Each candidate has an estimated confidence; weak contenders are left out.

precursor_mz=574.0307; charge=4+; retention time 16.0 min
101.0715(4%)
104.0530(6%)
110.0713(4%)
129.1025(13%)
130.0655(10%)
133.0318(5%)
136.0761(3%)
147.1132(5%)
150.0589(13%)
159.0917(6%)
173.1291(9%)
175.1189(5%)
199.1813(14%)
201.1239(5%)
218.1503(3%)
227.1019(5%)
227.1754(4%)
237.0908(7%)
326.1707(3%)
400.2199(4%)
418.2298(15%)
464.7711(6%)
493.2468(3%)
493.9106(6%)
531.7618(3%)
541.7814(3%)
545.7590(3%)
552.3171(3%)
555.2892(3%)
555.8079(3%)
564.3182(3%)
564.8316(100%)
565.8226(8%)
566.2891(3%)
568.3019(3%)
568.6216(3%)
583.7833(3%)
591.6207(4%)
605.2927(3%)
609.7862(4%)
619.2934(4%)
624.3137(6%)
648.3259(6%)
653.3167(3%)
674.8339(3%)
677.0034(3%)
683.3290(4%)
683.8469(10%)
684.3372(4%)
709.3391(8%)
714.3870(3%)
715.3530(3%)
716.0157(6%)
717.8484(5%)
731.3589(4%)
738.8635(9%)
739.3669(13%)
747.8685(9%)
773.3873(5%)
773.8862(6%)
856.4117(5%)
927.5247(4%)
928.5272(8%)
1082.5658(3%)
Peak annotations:
  101.0715 imm Q
  104.0530 imm M
  110.0713 imm H
  136.0761 imm Y
  150.0589 y1
  159.0917 imm W
  237.0908 y2
  545.7590 b9²⁺
  605.2927 b5
  609.7862 b10²⁺
  624.3137 b16³⁺
  709.3391 b12²⁺
  715.3530 b18³⁺
  773.3873 b13²⁺
  773.8862 b13²⁺+i
  856.4117 b7
Shortlist: {"VYRGENHPHQAQKPEVWSM": "almost certain, 99%"}
Modified residues: none
Theoretical neutral mass: 2292.0858 Da
Precursor error: +3.4 ppm
Explained intensity: 19%
Stretches of unproven order: V1-E5, N6-H7, P8-H9, A11-Q12, P14-V16

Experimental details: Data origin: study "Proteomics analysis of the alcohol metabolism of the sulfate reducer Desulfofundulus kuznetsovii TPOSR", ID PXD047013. The origin of the sample is Desulfofundulus sp. TPOSR. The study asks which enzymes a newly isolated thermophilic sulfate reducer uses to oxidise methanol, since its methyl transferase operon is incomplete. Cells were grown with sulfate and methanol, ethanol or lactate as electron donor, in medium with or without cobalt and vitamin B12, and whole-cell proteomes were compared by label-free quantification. Cell pellets sonicated in Tris-HCl, reduced (DTT), denatured (urea), alkylated (acrylamide), protein aggregation capture on magnetic beads, trypsin digestion, C8 cleanup; nanoLC C18 50 min gradient, Orbitrap Exploris 480 MS/MS, label-free quantification. Sample details: strain: TPOSR (DSM 110707); genome: GCF_011393055.1; material: cells; treatment: lactate (20 mM) as electron donor; time: mid-exponential phase. The protease here was trypsin. Instrument: Orbitrap Exploris 480 (fragmentation by HCD).